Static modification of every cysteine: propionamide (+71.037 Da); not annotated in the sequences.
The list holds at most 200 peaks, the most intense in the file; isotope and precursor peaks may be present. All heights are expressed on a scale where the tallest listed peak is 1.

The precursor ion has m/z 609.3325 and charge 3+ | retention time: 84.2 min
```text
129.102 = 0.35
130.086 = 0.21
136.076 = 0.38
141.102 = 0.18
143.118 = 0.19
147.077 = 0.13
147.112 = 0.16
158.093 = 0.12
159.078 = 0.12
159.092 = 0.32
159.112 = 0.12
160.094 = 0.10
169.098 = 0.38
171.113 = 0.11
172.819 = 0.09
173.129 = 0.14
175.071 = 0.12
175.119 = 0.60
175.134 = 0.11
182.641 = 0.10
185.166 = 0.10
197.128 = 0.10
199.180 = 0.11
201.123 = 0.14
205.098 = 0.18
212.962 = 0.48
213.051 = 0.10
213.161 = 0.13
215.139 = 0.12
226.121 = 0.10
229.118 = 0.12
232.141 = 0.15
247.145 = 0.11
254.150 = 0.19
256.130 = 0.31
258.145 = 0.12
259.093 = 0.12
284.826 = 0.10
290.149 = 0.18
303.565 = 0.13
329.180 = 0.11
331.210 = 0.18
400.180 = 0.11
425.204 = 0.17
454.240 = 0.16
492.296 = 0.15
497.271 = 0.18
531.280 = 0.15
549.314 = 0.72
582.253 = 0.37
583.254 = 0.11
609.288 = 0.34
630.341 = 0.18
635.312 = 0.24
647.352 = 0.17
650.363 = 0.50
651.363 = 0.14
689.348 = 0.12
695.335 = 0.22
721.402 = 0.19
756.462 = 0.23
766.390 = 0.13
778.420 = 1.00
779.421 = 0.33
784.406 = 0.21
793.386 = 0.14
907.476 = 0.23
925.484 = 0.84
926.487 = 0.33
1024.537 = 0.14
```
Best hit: SSVSGIVATVFGATGFLGR - 99%
Molecular formula: C82H132N22O25
Calculated monoisotopic mass: 1824.9734 Da
From protein: NADH dehydrogenase [ubiquinone] 1 alpha subcomplex subunit 9, mitochondrial (NDUFA9, P34943)
Position in protein: 49-67
Organism: Bos taurus
Fragment matches: GI-CO internal at 143.118, a2 at 147.077, y1-NH3 at 158.093, TG internal at 159.078, GI internal at 171.113, TV-CO internal at 173.129, b2 at 175.071, y1 at 175.119, IV-CO internal at 185.166, TV internal at 201.123, FG internal at 205.098, IV internal at 213.161, y2 at 232.141, VF internal at 247.145, b3-H2O at 256.130, SGI internal at 258.145, b5-H2O at 400.180, y9-H2O 2+ at 454.240, y4 at 492.296, b6 at 531.280, y5 at 549.314, b7 at 630.341, y6 at 650.363, y6 M+1 at 651.363, y7 at 721.402, y8 at 778.420, y8 M+1 at 779.421, y9-H2O at 907.476, y9 at 925.484, y9 M+1 at 926.487

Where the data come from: Source organism: Bos taurus. Sample details: strain: German Holstein; material: kidney cortex and medulla; medium: total mixed ration, 15% crude protein. The proteins underwent trypsin digestion. The experiment used Q Exactive HF as its mass spectrometer.